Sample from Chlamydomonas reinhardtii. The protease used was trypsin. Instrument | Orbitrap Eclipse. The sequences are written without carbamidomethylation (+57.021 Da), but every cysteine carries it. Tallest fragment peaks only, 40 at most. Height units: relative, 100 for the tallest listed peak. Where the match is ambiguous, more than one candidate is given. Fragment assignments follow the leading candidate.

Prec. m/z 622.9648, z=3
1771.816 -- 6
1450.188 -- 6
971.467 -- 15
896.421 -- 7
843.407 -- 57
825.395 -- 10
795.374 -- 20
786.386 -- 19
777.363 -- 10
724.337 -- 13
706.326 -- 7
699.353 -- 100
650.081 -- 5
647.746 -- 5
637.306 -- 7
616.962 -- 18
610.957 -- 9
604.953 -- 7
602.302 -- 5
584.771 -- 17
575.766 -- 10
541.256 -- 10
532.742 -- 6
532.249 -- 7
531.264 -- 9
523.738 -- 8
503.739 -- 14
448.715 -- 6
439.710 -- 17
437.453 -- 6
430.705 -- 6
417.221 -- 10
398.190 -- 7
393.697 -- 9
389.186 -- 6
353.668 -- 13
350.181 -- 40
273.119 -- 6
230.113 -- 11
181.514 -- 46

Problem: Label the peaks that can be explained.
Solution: {"y8+": 699.35, "y10+": 843.41, "y8++": 350.18, "b9+": 795.37, "y9+": 786.39, "precursor-H2O+++": 616.96, "b10-H2O++": 439.71, "b13++": 584.77, "y11+": 971.47, "b11-H2O++": 503.74, "b8-H2O++": 353.67, "b8+": 724.34, "int TQ": 230.11, "b9-H2O+": 777.36, "y5+": 417.22, "y10-H2O+": 825.40, "b13-H2O++": 575.77, "b12++": 541.26, "y9++": 393.70, "y6+": 531.26, "b12-H2O++": 532.25, "b10+": 896.42, "b7+": 637.31, "b9++": 398.19, "b8-H2O+": 706.33, "int QGS": 273.12, "b9-H2O++": 389.19, "b10++": 448.72, "b12-NH3++": 532.74, "y7+": 602.30}

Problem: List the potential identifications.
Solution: QAHASAASATQGSPANGGAGR (0.98)

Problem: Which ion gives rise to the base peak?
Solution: The signal at m/z 699.353 corresponds to y8+, namely the last 8 residues (PANGGAGR), charge 1+.

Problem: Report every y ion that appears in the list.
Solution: y5, y6, y7, y8, y9, y10 and y11.

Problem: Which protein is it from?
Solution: Uncharacterized protein (CHLRE_06g303600v5, A0A2K3DR94), residues 290 to 310.